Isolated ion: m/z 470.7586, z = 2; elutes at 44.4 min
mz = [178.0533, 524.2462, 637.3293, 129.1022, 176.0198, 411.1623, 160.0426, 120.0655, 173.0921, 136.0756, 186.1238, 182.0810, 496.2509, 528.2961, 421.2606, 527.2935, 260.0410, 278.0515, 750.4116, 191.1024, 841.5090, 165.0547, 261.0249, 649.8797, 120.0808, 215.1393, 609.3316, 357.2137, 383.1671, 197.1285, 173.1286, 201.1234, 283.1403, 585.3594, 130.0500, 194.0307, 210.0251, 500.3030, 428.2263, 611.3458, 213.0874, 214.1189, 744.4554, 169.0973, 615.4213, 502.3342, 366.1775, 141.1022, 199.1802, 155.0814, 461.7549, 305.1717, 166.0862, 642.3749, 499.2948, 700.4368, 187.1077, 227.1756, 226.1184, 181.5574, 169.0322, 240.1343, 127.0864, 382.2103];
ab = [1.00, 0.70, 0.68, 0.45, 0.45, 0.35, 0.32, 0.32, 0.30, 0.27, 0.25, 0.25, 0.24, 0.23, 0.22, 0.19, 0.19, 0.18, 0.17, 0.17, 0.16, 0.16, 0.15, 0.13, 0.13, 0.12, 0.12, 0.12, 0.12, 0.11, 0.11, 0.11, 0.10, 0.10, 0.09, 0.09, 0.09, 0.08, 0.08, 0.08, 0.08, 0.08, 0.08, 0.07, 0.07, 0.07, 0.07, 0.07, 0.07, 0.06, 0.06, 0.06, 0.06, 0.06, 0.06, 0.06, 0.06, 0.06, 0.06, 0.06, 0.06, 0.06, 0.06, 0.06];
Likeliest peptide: SADHIIIAT [almost certain]
Modifications: none | Chemical formula: C41H69N11O14 | Error: +0.1 ppm | Bond coverage: 5 of 8 | Source protein: Thioredoxin reductase 2, mitochondrial (TXNRD2, Q9NNW7) | Taxon: Homo sapiens | Neutral mass: 939.503 Da | Order not shown by the fragments: S1-H4
Assigned peaks:
ion	m/z
y1	120.0655
y2-H2O	173.0921
y2	191.1024
int(DHI)	366.1775
a4	383.1671
b4	411.1623
p-H2O²⁺	461.7549
a5	496.2509
b5	524.2462
a6	609.3316
b6	637.3293
b7	750.4116

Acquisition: The sample was sourced from Homo sapiens. Cleaved with chymotrypsin. For these measurements the instrument was Orbitrap Eclipse and fragmentation was done by HCD.